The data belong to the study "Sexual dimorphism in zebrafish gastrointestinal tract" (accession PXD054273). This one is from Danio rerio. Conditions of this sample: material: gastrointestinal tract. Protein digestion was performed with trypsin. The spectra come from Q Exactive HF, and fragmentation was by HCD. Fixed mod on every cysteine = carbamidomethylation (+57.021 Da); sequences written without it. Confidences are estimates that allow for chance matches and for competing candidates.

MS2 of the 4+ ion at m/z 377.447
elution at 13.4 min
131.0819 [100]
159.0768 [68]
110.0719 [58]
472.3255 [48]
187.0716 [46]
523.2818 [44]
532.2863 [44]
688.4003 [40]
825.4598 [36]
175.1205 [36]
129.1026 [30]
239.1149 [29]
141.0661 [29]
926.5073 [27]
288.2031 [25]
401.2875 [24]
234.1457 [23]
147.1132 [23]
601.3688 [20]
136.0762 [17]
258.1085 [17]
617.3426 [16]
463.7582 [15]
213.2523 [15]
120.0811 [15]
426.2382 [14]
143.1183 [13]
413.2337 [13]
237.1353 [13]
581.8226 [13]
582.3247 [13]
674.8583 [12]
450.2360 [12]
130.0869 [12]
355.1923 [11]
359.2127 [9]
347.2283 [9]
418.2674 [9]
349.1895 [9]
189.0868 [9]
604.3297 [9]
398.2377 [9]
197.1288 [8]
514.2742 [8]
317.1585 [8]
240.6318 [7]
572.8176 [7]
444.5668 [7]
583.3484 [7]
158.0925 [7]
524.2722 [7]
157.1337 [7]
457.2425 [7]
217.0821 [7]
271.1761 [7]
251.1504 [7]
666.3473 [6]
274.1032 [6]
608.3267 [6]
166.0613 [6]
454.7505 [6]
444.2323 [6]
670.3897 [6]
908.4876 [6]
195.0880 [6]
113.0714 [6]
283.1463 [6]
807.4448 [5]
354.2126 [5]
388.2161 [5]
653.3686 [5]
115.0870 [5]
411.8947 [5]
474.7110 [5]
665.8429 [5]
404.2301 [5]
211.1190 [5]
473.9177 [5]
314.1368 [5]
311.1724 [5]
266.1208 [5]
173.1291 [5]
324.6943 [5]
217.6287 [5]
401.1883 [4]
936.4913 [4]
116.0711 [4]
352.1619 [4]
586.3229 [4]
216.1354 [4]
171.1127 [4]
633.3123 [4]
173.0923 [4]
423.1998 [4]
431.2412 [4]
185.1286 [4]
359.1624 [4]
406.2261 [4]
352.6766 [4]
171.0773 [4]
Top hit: SADAVHTHSEALLR, firm
Modifications: none
Elemental formula: C63H103N21O22
Calculated monoisotopic mass: 1505.7587 Da
Cleavages seen: 13 of 13
Order not fixed by the main ion series: none
Interpreted peaks:
immonium H	110.0719
a2	131.0819
b2-H2O	141.0661
internal AV-CO	143.1183
internal AL-CO	157.1337
y1-NH3	158.0925
b2	159.0768
internal AV	171.1127
y1	175.1205
internal AL	185.1286
internal AD	187.0716
internal SE-CO	189.0868
internal HT-CO	211.1190
internal SE	217.0821
internal VH	237.1353
internal HT	239.1149
internal ADA	258.1085
y2-NH3	271.1761
b3	274.1032
y2	288.2031
y9+++	355.1923
y10+++	388.2161
b8-H2O++	401.1883
y3	401.2875
y7-H2O++	404.2301
y11+++	411.8947
y7++	413.2337
internal DAVH	423.1998
y12+++	450.2360
y8-H2O++	454.7505
y8++	463.7582
y4	472.3255
y13+++	473.9177
y9-H2O++	523.2818
y9++	532.2863
y10-H2O++	572.8176
y10++	581.8226
y10++ 13C	582.3247
y5	601.3688
y11++	617.3426
y12-H2O++	665.8429
y12-H2O++ 13C	666.3473
y6-H2O	670.3897
y12++	674.8583
y6	688.4003
y7-H2O	807.4448
y7	825.4598
y8	926.5073